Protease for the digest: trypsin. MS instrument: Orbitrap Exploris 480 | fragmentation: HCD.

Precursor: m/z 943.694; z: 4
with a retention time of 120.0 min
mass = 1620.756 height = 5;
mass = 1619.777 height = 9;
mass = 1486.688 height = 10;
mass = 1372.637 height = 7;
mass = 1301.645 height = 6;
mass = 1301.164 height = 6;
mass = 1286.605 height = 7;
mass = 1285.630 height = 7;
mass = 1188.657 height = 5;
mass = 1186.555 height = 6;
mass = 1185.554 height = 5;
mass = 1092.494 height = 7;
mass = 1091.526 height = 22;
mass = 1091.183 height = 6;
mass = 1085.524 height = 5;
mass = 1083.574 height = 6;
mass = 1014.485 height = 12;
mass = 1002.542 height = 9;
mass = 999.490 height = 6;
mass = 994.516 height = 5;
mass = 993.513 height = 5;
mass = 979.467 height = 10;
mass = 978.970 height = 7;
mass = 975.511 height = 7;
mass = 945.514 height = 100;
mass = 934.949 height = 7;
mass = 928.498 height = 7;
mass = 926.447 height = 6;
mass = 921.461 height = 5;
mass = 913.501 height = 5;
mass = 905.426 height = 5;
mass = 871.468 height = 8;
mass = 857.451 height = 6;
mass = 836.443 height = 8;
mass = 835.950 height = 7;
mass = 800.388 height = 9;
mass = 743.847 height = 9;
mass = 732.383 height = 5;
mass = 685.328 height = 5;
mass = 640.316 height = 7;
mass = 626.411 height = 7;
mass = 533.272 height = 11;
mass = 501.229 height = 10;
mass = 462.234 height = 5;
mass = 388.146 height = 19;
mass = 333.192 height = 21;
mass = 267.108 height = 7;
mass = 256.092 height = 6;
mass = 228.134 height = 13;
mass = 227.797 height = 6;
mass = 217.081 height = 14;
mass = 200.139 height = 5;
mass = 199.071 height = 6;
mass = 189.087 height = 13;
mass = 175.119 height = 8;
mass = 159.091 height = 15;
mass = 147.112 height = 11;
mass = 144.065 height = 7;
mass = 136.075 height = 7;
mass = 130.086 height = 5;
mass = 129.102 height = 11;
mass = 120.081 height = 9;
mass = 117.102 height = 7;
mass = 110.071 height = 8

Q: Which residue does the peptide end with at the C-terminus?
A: Lysine, written K.

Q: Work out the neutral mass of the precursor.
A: (m/z − 1.00728) × 4 = 3770.747 Da.

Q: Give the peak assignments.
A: 1091.53 y10; 333.19 y2; 388.15 b4; 159.09 imm W; 217.08 b2; 189.09 a2; 228.13 NI internal; 1014.49 y19^2; 533.27 y4; 147.11 y1; 129.10 y1-H2O; 501.23 b5; 1486.69 y14; 979.47 y18^2+i; 800.39 y15^2; 743.85 y14^2; 871.47 y8-H2O; 110.07 imm H; 1286.61 b12; 1285.63 y12; 1372.64 y13; 978.97 y18^2; 1091.18 y30^3; 1186.56 b11+i; 199.07 b2-H2O; 256.09 b3-H2O; 1185.55 b11; 921.46 y17^2; 130.09 y1-NH3; 462.23 y3; 200.14 NI-CO internal

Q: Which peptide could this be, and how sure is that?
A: DTGNIGQERVDTVNNMADELINSGHSDAATIAEWK, secure

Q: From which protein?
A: Spectrin beta chain, non-erythrocytic 1 (Sptbn1, Q62261), residues 1746 to 1780.